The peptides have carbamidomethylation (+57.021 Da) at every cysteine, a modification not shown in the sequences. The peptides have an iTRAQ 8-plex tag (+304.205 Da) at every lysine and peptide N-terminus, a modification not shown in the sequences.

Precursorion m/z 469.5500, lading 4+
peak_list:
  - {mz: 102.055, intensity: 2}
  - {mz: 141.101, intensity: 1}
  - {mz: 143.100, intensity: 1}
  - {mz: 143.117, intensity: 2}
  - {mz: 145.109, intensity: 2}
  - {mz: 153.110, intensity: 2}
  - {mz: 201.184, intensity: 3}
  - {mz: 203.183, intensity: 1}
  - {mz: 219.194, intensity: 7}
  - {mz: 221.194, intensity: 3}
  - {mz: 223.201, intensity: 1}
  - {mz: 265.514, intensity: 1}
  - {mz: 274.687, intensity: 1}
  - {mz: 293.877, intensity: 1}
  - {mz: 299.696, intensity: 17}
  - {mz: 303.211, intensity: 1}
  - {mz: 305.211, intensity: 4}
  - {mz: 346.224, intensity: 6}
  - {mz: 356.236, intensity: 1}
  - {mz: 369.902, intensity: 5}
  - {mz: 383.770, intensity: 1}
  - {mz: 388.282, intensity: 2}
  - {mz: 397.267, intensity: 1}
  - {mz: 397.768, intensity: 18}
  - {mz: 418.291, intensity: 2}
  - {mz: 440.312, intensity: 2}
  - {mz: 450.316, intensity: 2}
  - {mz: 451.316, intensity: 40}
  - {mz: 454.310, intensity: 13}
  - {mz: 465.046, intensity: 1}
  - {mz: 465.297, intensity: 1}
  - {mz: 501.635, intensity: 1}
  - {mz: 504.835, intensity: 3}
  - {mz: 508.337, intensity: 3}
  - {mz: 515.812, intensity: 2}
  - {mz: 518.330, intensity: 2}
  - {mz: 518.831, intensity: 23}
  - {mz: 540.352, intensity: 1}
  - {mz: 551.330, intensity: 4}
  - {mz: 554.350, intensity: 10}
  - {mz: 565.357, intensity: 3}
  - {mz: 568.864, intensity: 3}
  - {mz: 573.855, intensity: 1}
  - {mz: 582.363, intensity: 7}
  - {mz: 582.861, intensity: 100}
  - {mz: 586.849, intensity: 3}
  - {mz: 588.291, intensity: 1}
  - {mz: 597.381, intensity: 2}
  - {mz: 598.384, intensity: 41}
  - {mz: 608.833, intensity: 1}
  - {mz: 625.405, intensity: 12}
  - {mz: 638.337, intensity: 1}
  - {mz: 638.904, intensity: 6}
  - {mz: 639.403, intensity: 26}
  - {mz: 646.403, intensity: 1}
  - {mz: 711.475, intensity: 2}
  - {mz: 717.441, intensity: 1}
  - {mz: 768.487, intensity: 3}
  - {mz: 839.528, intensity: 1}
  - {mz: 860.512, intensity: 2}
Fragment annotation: {"451.316": "y(1) +K", "598.384": "y(2) +F", "299.696": "y(2)^2", "711.475": "y(3) +I", "356.236": "y(3)^2", "768.487": "y(4) +G", "839.528": "y(5) +A", "397.768": "b(2)^2 +GK", "454.310": "b(3)^2 +L", "518.831": "b(4)^2 +E", "554.350": "b(5)^2 +A", "582.861": "b(6)^2 +G", "639.403": "b(7)^2 +I", "573.855": "b(6)-H2O^2", "465.046": "precursor-H2O^4", "465.297": "precursor-NH3^4", "102.055": "immonium E", "305.211": "cleaved tag"}
Putative IDs:
#1 GKLEAGIFK (confidence 0.99)
PTMs: only the fixed ones; Molecular formula: C66[13C]21H147N20[15N]3O21; Monoisotopic mass: 1874.1757 Da; Mass error: -2.6 ppm; Explained intensity: 74%; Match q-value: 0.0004; From protein: phosphoserine transaminase (PTTT1_LOCUS269, A0A8J9WZU8); Location: 230-238; Precursor neutral mass: 1874.171 Da

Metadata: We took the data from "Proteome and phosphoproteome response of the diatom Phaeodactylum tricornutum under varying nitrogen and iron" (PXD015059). The sample was taken from Phaeodactylum tricornutum. The sample: material: cells. Peptides were generated by digestion with trypsin. The instrument was LTQ Orbitrap Velos.